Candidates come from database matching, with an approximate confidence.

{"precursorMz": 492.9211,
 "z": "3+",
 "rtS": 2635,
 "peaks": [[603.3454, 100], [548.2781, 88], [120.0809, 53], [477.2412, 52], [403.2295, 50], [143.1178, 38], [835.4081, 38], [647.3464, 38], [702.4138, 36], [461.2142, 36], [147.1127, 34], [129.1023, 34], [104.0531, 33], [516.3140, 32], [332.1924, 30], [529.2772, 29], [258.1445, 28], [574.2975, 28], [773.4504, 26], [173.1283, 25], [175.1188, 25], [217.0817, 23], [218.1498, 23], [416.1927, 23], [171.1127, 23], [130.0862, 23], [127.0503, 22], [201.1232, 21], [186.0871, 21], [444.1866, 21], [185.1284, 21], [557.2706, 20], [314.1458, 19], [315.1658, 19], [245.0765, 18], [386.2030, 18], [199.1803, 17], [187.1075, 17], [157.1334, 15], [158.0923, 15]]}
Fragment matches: 175.1188 -> y1+; 477.2412 -> y4+; 548.2781 -> y5+; 647.3464 -> y6+; 835.4081 -> y8+; 158.0923 -> y1-NH3+; 258.1445 -> int SGL; 386.2030 -> int VASQ; 104.0531 -> imm(M)
Potential peptides:
  GDVSGLIGMVASQSR, probability 90%
Elemental formula: C60H105N19O22S; Share of listed intensity explained: 27%; Bond coverage: 5 of 14; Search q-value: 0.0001; Observed mass: 1475.741 Da; Residues whose order the peaks leave open: G1-I7, G8-M9, S12-S14

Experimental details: Source organism: Aliivibrio salmonicida LFI1238. The peptides come from proteins digested with trypsin. Note that the data were acquired on Q Exactive with HCD fragmentation.